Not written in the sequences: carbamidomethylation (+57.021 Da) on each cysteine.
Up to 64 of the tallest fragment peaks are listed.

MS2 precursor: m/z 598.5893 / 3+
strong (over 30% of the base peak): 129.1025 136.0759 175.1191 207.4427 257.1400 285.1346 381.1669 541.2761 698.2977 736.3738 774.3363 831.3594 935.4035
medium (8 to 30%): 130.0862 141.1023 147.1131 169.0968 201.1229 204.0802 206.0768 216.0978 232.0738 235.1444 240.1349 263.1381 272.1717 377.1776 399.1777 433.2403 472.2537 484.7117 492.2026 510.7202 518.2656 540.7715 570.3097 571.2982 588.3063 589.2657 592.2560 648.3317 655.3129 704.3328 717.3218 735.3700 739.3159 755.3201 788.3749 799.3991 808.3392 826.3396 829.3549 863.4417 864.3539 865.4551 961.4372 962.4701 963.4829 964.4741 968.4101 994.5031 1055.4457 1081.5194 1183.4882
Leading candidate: HFNPDGASHGGPQDSDR - high, 99%
PTMs: none
Elemental formula: C73H104N26O28
Monoisotopic mass: 1792.7513 Da
Explained intensity: 47%
Protein match: Copper chaperone for superoxide dismutase (CCS, O14618)
Interpreted peaks: 175.1191 y1+, 216.0978 int(GAS), 257.1400 a2+, 285.1346 b2+, 377.1776 y3+, 381.1669 b3-H2O+, 399.1777 b3+, 484.7117 y9++, 492.2026 y4+, 510.7202 b10++, 592.2560 y12++, 698.2977 y14++, 717.3218 y6+, 739.3159 b7+, 755.3201 y15++, 774.3363 y7+, 808.3392 b8-H2O+, 826.3396 b8+, 831.3594 y8+, 968.4101 y9+, 1055.4457 y10+

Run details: Sample species: Homo sapiens. Experimental condition: strain: OVISE; material: cultured cells; genotype: ARID1A mutant with tet-inducible wild-type ARID1A; treatment: vehicle (DMSO); time: 96 h; medium: RPMI 1640 with 10% fetal calf serum. Fragmentation by HCD.